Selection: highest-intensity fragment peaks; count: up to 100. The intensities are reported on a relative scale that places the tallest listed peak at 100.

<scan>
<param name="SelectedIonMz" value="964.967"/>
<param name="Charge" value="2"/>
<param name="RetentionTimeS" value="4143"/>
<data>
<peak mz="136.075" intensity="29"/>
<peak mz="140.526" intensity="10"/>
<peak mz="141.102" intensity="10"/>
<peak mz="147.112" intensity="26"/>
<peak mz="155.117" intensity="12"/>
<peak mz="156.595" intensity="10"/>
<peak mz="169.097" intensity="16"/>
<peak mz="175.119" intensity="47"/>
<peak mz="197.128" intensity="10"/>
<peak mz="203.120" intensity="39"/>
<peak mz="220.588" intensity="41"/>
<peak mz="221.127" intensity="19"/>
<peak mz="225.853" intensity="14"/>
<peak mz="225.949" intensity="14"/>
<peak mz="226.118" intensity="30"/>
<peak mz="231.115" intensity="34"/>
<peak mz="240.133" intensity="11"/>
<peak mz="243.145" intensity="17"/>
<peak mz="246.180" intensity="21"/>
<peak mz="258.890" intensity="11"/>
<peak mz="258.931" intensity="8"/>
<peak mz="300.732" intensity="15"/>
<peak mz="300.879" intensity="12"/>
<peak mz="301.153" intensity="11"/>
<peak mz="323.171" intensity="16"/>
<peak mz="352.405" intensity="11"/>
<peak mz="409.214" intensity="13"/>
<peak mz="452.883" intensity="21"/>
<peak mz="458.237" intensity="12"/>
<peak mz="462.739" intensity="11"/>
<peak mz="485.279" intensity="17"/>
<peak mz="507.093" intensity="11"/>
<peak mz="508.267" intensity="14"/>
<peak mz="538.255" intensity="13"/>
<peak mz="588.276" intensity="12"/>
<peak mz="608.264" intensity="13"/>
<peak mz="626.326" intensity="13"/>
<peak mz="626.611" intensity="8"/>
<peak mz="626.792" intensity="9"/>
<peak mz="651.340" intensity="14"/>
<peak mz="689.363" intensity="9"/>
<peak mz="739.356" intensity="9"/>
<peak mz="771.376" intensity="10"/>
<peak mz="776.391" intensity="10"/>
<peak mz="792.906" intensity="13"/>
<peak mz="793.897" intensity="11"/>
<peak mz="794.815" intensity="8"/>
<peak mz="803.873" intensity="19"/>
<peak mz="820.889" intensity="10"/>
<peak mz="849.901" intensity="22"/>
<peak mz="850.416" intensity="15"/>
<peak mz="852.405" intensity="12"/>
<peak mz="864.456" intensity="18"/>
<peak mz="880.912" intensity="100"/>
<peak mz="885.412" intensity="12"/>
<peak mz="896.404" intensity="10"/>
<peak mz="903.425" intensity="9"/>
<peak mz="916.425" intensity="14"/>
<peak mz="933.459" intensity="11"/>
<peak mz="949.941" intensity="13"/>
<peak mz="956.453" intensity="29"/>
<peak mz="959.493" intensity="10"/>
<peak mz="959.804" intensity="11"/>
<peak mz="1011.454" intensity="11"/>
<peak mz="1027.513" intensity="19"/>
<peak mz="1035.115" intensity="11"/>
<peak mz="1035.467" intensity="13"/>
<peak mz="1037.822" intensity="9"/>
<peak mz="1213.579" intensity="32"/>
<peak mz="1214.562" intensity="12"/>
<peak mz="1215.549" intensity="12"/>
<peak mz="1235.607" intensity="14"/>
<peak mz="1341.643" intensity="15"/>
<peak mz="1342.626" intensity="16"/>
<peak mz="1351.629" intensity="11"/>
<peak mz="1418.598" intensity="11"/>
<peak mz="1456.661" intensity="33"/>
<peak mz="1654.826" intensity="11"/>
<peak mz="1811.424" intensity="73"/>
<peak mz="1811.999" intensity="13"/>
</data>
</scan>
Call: VMNKDQWYNVLEFSR
Probability: 0.99
Chemical formula: C87H129N23O25S
Calculated mass: 1927.9251 Da
Intensity explained: 27%
Backbone bonds with an ion: 10 of 14
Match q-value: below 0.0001
Protein match: DCN1-like protein 5 (DCUN1D5, Q9BTE7)
Location: 191-205
Observed mass: 1927.919 Da
Residues the ladder does not order: V1-M2, N3-K4, N9-V10, F13-S14
Peak identities: 175.119 y1, 203.120 a2, 231.115 b2, 1456.661 y11, 1213.579 y9, 136.075 immonium Y, 956.453 p-NH3++, 849.901 y13++, 1027.513 y8, 864.456 y7, 1341.643 y10, 651.340 y5, 538.255 y4, 409.214 y3, 588.276 b5

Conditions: The sample was obtained from Homo sapiens. The study asks which proteins interact with the previously uncharacterised protein CYYR1. HEK293 cells were transfected with GFP-CYYR1 or GFP alone, and lysates were purified on GFP-Trap resin and compared by label-free quantitative proteomics, with five biological replicates per condition. Conditions of this sample: strain: HEK293; material: cell lysate; extract: GFP-Trap affinity pull-down. Enzymatic digestion was performed using trypsin. Fragmentation was carried out by HCD, with Q Exactive HF-X as the instrument.